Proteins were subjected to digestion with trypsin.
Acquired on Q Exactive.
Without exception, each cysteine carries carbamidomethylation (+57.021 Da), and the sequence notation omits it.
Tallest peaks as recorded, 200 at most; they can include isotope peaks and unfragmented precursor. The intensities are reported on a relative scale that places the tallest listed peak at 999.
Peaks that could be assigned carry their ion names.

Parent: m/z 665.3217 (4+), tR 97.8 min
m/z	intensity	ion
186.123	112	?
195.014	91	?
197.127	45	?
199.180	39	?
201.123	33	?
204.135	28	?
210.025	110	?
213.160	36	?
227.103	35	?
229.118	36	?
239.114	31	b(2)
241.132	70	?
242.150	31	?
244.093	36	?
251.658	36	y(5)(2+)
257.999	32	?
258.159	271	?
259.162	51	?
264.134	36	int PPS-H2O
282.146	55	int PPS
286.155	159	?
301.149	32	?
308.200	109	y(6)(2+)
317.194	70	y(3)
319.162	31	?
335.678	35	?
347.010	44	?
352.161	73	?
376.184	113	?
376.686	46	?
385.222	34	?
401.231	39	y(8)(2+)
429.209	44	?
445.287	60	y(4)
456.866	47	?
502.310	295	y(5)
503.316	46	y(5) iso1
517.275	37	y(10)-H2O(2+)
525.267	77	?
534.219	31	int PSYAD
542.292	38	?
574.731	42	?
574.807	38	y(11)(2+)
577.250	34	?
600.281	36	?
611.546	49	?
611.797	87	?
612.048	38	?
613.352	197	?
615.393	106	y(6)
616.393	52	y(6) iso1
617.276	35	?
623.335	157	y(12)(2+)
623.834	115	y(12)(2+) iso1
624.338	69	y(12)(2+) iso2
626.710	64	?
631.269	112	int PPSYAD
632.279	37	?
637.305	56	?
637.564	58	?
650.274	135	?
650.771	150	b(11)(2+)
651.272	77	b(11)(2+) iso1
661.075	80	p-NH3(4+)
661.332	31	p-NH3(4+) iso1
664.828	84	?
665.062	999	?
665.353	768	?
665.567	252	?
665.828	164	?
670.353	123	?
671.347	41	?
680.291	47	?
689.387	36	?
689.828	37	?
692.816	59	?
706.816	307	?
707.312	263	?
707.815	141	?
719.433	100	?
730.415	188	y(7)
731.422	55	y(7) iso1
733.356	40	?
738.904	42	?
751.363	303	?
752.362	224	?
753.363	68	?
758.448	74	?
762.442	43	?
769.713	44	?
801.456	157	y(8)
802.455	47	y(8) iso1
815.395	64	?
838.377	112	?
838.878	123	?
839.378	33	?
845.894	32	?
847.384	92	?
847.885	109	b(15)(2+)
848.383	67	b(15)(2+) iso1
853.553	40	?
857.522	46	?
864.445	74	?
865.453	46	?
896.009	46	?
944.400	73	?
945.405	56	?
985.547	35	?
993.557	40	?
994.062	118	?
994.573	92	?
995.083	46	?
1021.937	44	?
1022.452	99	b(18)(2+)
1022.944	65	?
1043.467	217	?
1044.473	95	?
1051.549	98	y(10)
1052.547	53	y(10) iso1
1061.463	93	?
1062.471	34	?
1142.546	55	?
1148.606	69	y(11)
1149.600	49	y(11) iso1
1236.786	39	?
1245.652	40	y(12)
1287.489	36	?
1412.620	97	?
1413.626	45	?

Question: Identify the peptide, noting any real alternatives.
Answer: THGQTCARPMCIPPSYADLGKAAR
Estimated probability: 0.99

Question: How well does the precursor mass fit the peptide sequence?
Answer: The mass error is -1.8 ppm, as the calculated m/z is 665.3229.

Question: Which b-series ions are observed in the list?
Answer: b2, b11, b15 and b18.